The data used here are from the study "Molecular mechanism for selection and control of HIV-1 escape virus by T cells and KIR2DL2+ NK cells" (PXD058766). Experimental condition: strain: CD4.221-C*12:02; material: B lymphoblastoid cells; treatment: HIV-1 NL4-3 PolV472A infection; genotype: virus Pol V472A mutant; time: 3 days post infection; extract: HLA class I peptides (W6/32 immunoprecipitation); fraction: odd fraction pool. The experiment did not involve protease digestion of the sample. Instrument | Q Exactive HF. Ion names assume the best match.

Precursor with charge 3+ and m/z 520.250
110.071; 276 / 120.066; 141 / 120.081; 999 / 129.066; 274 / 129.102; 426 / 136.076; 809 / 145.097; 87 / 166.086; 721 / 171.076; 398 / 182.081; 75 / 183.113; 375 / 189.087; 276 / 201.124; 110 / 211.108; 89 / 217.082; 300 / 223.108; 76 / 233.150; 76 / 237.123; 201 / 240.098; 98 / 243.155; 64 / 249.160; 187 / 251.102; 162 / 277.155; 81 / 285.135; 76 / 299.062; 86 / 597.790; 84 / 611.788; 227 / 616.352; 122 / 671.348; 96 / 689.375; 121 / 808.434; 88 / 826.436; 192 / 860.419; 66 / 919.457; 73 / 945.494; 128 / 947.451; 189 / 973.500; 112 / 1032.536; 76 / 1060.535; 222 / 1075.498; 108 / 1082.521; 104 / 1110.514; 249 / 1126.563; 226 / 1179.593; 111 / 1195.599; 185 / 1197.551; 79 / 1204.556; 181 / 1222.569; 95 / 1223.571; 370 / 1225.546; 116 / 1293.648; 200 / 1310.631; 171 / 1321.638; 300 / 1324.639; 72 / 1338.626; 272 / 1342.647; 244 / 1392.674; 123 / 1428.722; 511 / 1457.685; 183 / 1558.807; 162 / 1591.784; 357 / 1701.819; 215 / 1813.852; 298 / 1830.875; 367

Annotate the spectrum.
ion	m/z
y1 +T	120.066
y2 +L	233.150
y6	808.434
y7 +H	945.494
y9 +SF	1179.593
y10 +Y	1342.647
y11 +D	1457.685
b2 +TD	217.082
y10-H2O	1324.639
a2	189.087
imm H	110.071
imm F	120.081
imm Y	136.076

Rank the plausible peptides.
TDYSFHKFHYLT 99%

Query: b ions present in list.
b2.

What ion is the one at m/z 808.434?
The peak at m/z 808.434 is y6: the last 6 residues (KFHYLT), charge 1+.